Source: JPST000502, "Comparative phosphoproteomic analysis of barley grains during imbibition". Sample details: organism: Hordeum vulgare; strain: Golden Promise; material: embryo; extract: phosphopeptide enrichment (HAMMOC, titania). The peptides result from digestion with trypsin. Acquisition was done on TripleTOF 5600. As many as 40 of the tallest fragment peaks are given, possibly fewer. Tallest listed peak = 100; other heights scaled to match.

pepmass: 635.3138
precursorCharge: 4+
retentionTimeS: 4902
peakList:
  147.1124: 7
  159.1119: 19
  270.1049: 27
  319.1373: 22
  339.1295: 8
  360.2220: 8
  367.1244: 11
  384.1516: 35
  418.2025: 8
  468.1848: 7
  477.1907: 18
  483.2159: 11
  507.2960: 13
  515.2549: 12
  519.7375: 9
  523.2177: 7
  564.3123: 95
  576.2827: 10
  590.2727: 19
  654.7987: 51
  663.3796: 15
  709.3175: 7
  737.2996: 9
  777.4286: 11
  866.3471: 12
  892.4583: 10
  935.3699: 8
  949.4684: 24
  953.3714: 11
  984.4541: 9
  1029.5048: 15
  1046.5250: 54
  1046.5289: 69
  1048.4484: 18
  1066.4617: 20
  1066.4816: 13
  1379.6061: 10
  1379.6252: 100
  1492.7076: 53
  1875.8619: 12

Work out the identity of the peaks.
y1 at 147.1124; y3 at 360.2220; y4 at 507.2960; y5 at 564.3123; y6 at 663.3796; y7 at 777.4286; y8 at 892.4583; y9 at 949.4684; y10 at 1046.5250; b6 at 737.2996; b7 at 866.3471; b8 at 953.3714; b8^2 at 477.1907; b9 at 1066.4617; b10^2 at 590.2727; b11^2 at 654.7987; b12 at 1379.6252; b13 at 1492.7076; b17 at 1875.8619; y10-NH3 at 1029.5048; y10-NH3^2 at 515.2549; b8-H2O at 935.3699; b8-H2O^2 at 468.1848; b9-H2O at 1048.4484; a2 at 159.1119; int. GFN at 319.1373; int. PGDN at 384.1516; int. PGDNV at 483.2159

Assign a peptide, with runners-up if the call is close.
SVEM[Oxidation]HHESLLEALPGDNVGFNVK
Confidence: 99%
Alternatives: none in contention

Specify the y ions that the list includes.
y1, y3, y4, y5, y6, y7, y8, y9 and y10.

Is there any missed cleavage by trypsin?
The peptide contains none.

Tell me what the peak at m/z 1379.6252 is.
m/z 1379.6252 corresponds to b12, i.e. the first 12 residues (SVEMHHESLLEA), charge 1+.